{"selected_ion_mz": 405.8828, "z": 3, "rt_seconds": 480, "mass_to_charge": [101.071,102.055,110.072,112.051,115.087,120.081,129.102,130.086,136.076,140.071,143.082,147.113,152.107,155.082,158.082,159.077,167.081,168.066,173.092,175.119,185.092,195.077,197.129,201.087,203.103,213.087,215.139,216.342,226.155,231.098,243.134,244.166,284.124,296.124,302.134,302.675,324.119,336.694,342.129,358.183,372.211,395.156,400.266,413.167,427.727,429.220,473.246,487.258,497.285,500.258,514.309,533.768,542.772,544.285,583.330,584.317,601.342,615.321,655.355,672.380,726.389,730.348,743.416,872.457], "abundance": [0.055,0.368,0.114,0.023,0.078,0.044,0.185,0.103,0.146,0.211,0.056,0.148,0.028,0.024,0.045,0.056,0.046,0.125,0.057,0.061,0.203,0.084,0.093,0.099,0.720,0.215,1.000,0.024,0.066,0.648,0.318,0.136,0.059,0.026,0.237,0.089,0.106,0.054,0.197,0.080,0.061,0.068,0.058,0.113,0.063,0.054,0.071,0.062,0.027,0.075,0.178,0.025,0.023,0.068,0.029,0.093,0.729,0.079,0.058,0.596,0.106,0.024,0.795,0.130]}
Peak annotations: 147.113 (y1+ +K) | 244.166 (y2+ +P) | 400.266 (y3+ +R) | 514.309 (y4+ +N) | 601.342 (y5+ +S) | 672.380 (y6+ +A) | 336.694 (y6++) | 743.416 (y7+ +A) | 372.211 (y7++) | 872.457 (y8+ +E) | 487.258 (y9++ +T) | 243.134 (b2+ +LE) | 129.102 (y1-H2O+) | 130.086 (y1-NH3+) | 226.155 (y2-H2O+) | 497.285 (y4-NH3+) | 583.330 (y5-H2O+) | 584.317 (y5-NH3+) | 655.355 (y6-NH3+) | 726.389 (y7-NH3+) | 427.727 (y8-H2O++) | 542.772 (y10-H2O++) | 215.139 (a2+) | 115.087 (int(AA-CO)) | 143.082 (int(AA)) | 159.077 (int(AS)) | 173.092 (int(EA-CO)) | 201.087 (int(EA)) | 203.103 (int(ET-CO)) | 213.087 (int(ET-H2O)) | 231.098 (int(ET)) | 284.124 (int(TEA-H2O)) | 302.134 (int(TEA)) | 358.183 (int(SNR)) | 429.220 (int(ASNR)) | 102.055 (imm E)
First choice: LETEAASNRPK, probability 0.99
PTMs: none
Chemical formula: C50H86N16O19
Theoretical neutral mass: 1214.6255 Da
Error: +0.9 ppm
Matched intensity: 77%
Bonds covered: 9 of 10
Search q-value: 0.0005
Measured neutral mass: 1214.627 Da
Order not fixed by the main ion series: L1-E2

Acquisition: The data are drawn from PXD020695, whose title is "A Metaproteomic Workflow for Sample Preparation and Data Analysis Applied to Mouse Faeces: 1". Sample details: organism: mouse gut metagenome; material: faeces. The digest was prepared with trypsin. The peptide ions were fragmented by HCD; the mass spectrometer was Q Exactive HF.